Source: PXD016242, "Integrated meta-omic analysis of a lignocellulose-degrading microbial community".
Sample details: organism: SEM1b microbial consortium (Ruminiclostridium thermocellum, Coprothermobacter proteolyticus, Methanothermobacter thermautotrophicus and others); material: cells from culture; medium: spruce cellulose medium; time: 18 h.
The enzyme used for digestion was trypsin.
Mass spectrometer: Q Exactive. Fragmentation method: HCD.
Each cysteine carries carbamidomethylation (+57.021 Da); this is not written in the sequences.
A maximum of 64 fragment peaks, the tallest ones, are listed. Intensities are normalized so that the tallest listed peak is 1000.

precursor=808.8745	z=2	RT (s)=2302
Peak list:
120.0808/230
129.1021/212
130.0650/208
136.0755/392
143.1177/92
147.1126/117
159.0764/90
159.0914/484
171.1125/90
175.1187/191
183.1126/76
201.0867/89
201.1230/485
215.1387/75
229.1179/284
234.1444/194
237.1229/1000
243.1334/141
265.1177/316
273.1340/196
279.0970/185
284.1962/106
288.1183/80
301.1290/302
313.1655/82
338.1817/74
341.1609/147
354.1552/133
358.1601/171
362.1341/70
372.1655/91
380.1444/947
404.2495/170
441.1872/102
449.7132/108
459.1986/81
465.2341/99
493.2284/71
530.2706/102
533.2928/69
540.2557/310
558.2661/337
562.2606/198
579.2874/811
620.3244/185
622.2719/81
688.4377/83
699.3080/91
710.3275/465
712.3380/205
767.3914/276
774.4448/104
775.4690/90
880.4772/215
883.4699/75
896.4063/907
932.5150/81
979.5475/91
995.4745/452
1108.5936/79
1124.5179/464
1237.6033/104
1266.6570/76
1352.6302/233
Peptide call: TYDIEVWMPSYGR
How sure: fairly high
Could also be: TYDLEVWMPSYGR (very low)
Intensity explained: 61% | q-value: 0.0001
Peaks accounted for for the leading candidate:
| m/z | ion |
|---|---|
| 175.1187 | y1 |
| 579.2874 | y5 |
| 710.3275 | y6 |
| 896.4063 | y7 |
| 995.4745 | y8 |
| 1124.5179 | y9 |
| 1237.6033 | y10 |
| 1352.6302 | y11 |
| 265.1177 | b2 |
| 380.1444 | b3 |
| 493.2284 | b4 |
| 622.2719 | b5 |
| 562.2606 | y5-NH3 |
| 362.1341 | b3-H2O |
| 237.1229 | a2 |
| 465.2341 | a4 |
| 201.1230 | int(DI-CO) |
| 215.1387 | int(IE-CO) |
| 229.1179 | int(DI) |
| 243.1334 | int(IE) |
| 279.0970 | int(YD) |
| 358.1601 | int(DIE) |
| 136.0755 | Imm-Y |
| 159.0914 | Imm-W |